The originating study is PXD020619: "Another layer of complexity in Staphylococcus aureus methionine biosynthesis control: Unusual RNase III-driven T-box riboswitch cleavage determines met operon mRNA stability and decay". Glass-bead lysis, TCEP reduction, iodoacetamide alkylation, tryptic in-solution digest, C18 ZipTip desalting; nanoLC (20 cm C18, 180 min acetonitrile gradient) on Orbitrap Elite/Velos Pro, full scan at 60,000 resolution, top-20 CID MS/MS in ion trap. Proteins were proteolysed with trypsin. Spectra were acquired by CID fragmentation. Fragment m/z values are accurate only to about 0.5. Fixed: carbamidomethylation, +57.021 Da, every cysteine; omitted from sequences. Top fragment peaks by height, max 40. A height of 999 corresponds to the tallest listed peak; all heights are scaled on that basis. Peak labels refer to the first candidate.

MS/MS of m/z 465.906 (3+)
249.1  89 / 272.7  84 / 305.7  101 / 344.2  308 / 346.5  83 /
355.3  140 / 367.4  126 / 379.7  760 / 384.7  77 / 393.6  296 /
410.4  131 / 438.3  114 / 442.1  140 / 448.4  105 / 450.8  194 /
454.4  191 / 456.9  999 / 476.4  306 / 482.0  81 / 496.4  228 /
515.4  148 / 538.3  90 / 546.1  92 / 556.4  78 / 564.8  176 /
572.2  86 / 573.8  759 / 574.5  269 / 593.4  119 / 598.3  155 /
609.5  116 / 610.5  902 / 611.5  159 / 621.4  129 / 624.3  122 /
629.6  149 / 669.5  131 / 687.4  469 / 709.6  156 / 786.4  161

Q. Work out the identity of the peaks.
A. 367.4: y3 +VIK(+8), 496.4: y4 +E, 610.5: y5 +N, 709.6: y6 +V, 355.3: y6^2, 687.4: b6, 344.2: b6^2, 786.4: b7 +V, 450.8: b8^2 +N, 515.4: b9^2 +E, 564.8: b10^2 +V, 621.4: b11^2 +I, 593.4: y5-NH3, 384.7: b7-H2O^2, 611.5: y5 iso1

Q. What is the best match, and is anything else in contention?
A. AEHSFDVNEVIK(+8)
Confidence: confident, 99%